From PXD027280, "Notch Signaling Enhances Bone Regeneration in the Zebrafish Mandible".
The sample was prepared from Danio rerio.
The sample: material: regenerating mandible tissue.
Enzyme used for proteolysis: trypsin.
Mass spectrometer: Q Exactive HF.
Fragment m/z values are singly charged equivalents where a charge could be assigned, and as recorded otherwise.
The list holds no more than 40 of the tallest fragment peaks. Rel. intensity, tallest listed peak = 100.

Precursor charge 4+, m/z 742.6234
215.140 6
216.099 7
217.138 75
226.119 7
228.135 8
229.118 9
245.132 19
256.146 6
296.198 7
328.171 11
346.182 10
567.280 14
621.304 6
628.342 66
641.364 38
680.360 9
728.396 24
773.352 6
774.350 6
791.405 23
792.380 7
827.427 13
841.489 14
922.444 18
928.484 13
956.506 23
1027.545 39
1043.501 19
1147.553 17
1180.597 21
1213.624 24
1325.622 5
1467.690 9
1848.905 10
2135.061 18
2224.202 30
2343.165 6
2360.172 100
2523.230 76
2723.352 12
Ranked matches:
* MLTVYPQTK(cam)TYFSHWADLSPGSGPVK | 30%
* MLTVYPQTKTYFSH(cam)WADLSPGSGPVK | 10%
Too few site-determining ions to place the modification firmly.
Assignments for the leading candidate: LT internal (215.140); a_2+ (217.138); PQ internal (226.119); DL internal (229.118); b_2+ (245.132); b_3-H2O+ (328.171); b_3+ (346.182); y_7+ (641.364); y_8+ (728.396); y_10+ (956.506); y_11+ (1027.545); y_21++ (1180.597); y_12+ (1213.624); y_17+ (1848.905); y_19+ (2135.061); y_21-NH3+ (2343.165); y_21+ (2360.172); y_22+ (2523.230); y_24+ (2723.352)